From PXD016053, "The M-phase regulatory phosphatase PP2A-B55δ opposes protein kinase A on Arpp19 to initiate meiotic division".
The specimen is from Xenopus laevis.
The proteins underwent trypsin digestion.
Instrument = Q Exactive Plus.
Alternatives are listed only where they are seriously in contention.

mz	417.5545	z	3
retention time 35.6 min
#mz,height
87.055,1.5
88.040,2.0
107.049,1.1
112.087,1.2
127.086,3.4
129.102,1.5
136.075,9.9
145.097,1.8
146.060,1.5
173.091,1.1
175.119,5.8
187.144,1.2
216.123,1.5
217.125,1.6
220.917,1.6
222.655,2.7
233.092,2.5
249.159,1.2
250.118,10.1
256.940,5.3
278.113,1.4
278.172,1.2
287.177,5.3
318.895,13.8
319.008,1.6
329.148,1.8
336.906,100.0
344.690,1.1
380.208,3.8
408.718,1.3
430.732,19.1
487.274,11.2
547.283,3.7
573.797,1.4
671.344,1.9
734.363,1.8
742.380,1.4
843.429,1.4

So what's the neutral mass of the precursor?
1249.642 Da, from (m/z − 1.00728) × 3.

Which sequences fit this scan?
1) NYITADELRR | firm, 99%

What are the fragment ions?
175.119,y1
222.655,y3^2
287.177,y4^2
344.690,y5^2
380.208,y6^2
430.732,y7^2
487.274,y8^2
278.113,b2
278.172,y4-H2O^2
671.344,y5-NH3
742.380,y6-NH3
843.429,y7-NH3
87.055,a1
250.118,a2
88.040,immonium D
112.087,immonium R-NH3
136.075,immonium Y

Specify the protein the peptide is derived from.
Uncharacterized protein LOC431885 isoform X1 (actn1.S, A0A8J0TMH9), residues 861 to 870; the same sequence is also encoded elsewhere (other genes: 1).

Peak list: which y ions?
y1, y3, y4, y5, y6, y7 and y8.

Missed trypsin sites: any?
The peptide has 1, after R9.